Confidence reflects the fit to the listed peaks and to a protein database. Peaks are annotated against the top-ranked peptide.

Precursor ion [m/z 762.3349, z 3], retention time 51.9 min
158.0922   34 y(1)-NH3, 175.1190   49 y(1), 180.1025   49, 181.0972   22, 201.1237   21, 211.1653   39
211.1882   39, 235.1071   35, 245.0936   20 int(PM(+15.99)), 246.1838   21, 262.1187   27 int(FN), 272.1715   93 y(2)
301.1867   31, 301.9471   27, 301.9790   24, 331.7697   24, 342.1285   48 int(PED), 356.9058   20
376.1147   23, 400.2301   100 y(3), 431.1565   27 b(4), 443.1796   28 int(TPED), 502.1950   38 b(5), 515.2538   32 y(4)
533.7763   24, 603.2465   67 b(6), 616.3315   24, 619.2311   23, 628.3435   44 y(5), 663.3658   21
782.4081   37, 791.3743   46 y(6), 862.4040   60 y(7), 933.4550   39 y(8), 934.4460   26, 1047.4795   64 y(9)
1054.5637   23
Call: DPM(+15.99)AATPEDFFNAAM(+31.99)LDQPR
Confidence in the match: high
Close rivals: nothing close
Modifications: oxidation on M3 and dioxidation on M15; Elemental formula: C97H145N25O35S2

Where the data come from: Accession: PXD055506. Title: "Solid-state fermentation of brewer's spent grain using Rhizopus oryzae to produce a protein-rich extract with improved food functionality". The study's record names Hordeum vulgare and Rhizopus arrhizus. Sample details: treatment: solid-state fermentation with Rhizopus oryzae. The digesting enzyme was trypsin. Recorded with HCD fragmentation (instrument: Q Exactive HF).